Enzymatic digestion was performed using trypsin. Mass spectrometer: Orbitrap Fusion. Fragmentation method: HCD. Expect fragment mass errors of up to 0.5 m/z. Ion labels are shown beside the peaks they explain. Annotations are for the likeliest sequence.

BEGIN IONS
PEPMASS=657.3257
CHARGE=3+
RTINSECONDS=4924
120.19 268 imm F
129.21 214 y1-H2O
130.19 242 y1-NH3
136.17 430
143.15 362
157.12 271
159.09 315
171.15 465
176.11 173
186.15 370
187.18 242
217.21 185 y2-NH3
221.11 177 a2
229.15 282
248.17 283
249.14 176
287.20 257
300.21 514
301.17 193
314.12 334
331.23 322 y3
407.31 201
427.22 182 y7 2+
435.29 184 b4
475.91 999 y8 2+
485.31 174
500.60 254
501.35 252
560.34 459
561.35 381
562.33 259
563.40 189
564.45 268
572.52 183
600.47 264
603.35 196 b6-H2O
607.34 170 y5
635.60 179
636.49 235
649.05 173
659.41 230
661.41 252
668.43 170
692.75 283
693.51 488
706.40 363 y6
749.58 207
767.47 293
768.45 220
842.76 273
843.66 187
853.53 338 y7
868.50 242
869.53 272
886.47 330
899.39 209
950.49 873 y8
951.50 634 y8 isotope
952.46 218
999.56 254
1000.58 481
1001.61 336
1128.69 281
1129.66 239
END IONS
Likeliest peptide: FTGEVSLTGQPFVM(+15.99)EPSK - 40%
Measured neutral mass: 1968.955 Da